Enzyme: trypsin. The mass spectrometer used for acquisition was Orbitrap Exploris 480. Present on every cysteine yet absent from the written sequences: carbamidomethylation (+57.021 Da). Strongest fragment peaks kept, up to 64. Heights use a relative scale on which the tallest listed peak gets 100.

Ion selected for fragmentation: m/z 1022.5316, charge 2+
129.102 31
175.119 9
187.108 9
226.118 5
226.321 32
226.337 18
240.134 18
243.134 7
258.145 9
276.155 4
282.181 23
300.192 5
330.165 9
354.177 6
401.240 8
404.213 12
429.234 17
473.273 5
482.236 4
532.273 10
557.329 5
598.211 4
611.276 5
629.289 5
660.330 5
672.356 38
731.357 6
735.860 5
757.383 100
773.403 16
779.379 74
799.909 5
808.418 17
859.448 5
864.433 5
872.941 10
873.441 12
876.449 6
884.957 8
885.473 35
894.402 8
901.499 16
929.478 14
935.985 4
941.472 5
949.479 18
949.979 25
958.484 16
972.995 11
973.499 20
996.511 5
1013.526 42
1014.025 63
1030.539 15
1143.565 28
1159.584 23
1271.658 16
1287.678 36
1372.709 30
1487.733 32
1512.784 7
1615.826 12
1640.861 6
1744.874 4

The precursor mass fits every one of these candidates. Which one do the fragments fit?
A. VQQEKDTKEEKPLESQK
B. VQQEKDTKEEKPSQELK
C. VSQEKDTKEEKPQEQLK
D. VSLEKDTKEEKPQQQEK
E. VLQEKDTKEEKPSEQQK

The answer is D. Looking at matched b and y ions, we get 3 for A, 3 for B, 4 for C, 30 for D and 5 for E.

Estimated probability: 0.99
Annotation: 276.155 y2, 404.213 y3, 532.273 y4, 660.330 y5, 757.383 y6, 885.473 y7, 1143.565 y9, 1271.658 y10, 1372.709 y11, 1487.733 y12, 1615.826 y13, 808.418 y13 2+, 1744.874 y14, 872.941 y14 2+, 929.478 y15 2+, 972.995 y16 2+, 187.108 b2, 300.192 b3, 429.234 b4, 557.329 b5, 672.356 b6, 773.403 b7, 901.499 b8, 1030.539 b9, 1159.584 b10, 1287.678 b11, 1512.784 b13, 1640.861 b14, 884.957 b15 2+, 949.479 b16 2+, 129.102 y1-H2O, 258.145 y2-H2O, 996.511 y8-H2O, 735.860 y12-NH3 2+, 799.909 y13-NH3 2+, 864.433 y14-NH3 2+, 282.181 b3-H2O, 876.449 b15-NH3 2+, 401.240 a4, 1013.526 precursor-H2O 2+, 1014.025 precursor-NH3 2+, 226.118 internal-PQ, 243.134 internal-LE, 330.165 internal-SLE, 354.177 internal-PQQ, 473.273 internal-KDTK, 482.236 internal-PQQQ, 611.276 internal-PQQQE, 873.441 y14 2+ 13C, 949.979 b16 2+ 13C, 973.499 y16 2+ 13C